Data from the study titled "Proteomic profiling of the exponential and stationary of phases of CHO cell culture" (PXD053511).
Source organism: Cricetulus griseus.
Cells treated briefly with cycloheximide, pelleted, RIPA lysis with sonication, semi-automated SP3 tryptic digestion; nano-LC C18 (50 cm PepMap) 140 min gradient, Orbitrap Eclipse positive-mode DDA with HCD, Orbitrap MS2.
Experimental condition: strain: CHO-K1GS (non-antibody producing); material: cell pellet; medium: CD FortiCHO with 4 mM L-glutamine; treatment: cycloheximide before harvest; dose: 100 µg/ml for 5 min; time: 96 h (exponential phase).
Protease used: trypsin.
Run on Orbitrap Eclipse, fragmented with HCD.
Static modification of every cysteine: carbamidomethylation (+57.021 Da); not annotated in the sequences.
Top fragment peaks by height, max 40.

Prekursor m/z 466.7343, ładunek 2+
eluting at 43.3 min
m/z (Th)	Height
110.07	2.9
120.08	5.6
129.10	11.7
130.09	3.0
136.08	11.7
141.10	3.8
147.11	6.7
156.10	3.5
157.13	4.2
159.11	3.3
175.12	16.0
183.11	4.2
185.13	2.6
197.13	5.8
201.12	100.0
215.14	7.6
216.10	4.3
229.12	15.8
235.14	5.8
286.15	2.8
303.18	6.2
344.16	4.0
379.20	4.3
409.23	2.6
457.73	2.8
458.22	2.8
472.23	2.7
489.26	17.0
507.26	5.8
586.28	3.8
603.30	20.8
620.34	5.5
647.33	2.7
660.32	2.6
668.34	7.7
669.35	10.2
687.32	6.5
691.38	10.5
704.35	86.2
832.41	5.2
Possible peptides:
1. DITNWQR	99%
Modifications: none
Calculated monoisotopic mass: 931.4512 Da
Share of listed intensity explained: 71%
Backbone bonds with an ion: 5 of 6
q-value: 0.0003
Neutral mass: 931.454 Da
Identified fragments: 175.12 y1 | 197.13 int(IT-H2O) | 201.12 a2 | 215.14 int(IT) | 216.10 int(TN) | 229.12 b2 | 286.15 y2-NH3 | 303.18 y2 | 344.16 y5-NH3 2+ | 457.73 precursor-H2O 2+ | 458.22 precursor-NH3 2+ | 472.23 y3-NH3 | 489.26 y3 | 586.28 y4-NH3 | 603.30 y4 | 687.32 y5-NH3 | 704.35 y5
Likely co-fragmented peptide: ELALQTMK, charge 2, m/z 467.26; its peaks: 147.11 y1 | 379.20 y3 | 507.26 y4 | 620.34 y5 | 691.38 y6